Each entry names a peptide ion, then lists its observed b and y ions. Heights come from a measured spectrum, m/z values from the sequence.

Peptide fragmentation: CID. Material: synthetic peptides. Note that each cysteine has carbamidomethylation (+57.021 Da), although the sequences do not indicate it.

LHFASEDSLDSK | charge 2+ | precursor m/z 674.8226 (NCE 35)
234.1448 15 y2
251.1503 35 b2
343.1689 1 b6++
349.1718 3 y3
397.1823 2 y7++
398.2187 25 b3
444.1983 1 b8++
462.2558 1 y4
469.2558 8 b4
476.2169 1 y9++
549.2878 11 y5
556.2878 3 b5
558.2538 1 b10++
618.2806 22 y11++
664.3148 4 y6
685.3304 2 b6
793.3574 6 y7
800.3574 9 b7
880.3894 22 y8
887.3893 2 b8
951.4266 37 y9
1000.4734 4 b9
1098.4950 100 y10
1115.5004 15 b10
1202.5323 3 b11

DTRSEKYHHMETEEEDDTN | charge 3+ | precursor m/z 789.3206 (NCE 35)
234.1084 3 y2
295.1324 1 b5++
349.1354 2 y3
359.1799 1 b6++
373.1830 1 b3
440.7116 1 b7++
460.2150 1 b4
464.1623 1 y4
509.2411 7 b8++
577.7705 10 b9++
589.2576 3 b5
593.2050 3 y5
643.2908 14 b10++
675.2435 1 y11++
707.8121 19 b11++
717.3526 4 b6
722.2475 4 y6
743.7730 2 y12++
758.3359 11 b12++
822.8572 29 b13++
825.3046 2 y13++
851.2901 2 y7
880.4159 4 b7
887.3785 40 b14++
889.3521 3 y14++
951.8998 67 b15++
952.3378 67 y8
997.3895 1 y16++
1009.4133 72 b16++
1017.4749 3 b8
1066.9268 100 b17++
1075.4399 1 y17++
1081.3804 2 y9
1117.4506 67 b18++
1154.5337 1 b9
1212.4209 3 y10
1285.5742 1 b10
1349.4797 2 y11
1414.6168 1 b11
1486.5387 1 y12
1649.6021 1 y13

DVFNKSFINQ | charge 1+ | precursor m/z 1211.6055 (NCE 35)
362.1711 1 b3
374.2034 1 y3
476.2140 16 b4
521.2719 1 y4
604.3090 17 b5
608.3038 3 y5
691.3409 31 b6
736.3988 16 y6
838.4094 33 b7
850.4418 19 y7
951.4935 100 b8
997.5101 26 y8
1065.5364 60 b9
1096.5786 33 y9

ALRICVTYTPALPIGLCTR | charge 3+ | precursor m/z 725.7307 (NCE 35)
227.6604 1 b4++
275.1443 1 y4++
276.1666 1 y2
341.2296 1 b3
357.2100 1 b6++
360.1971 1 y6++
407.7338 1 b7++
408.7234 22 y7++
436.1973 7 y3
454.3136 1 b4
465.2655 4 y8++
489.2655 5 b8++
539.7893 24 b9++
549.2814 49 y4
549.3104 49 y10++
588.3157 4 b10++
599.8343 11 y11++
606.3028 15 y5
623.8343 30 b11++
680.3763 93 b12++
681.3659 26 y12++
713.4127 16 b6
719.3868 5 y6
728.9027 1 b13++
731.8898 1 y13++
781.4240 3 y14++
785.4447 10 b14++
813.9554 5 b15++
814.4604 9 b7
816.4396 100 y7
861.4393 5 y15++
870.4975 11 b16++
917.9813 2 y16++
929.5237 7 y8
950.5128 4 b17++
977.5237 7 b8
996.0319 2 y17++
1000.5608 6 y9
1052.5740 1 y18++
1078.5714 19 b9
1097.6135 20 y10
1175.6241 1 b10
1198.6613 2 y11
1246.6613 3 b11
1359.7454 8 b12
1361.7246 2 y12
1456.7981 1 b13
1561.8407 1 y14

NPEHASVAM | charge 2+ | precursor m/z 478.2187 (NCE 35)
150.0583 32 y1
212.1030 2 b2
221.0954 45 y2
275.1244 1 b5++
308.1496 1 y6++
318.6404 1 b6++
320.1638 7 y3
341.1456 1 b3
368.1747 10 b7++
403.6932 87 b8++
407.1959 2 y4
421.1973 34 y8++
478.2045 1 b4
478.2330 1 y5
549.2416 5 b5
615.2919 2 y6
636.2736 18 b6
735.3420 58 b7
744.3345 3 y7
806.3792 100 b8
841.3873 1 y8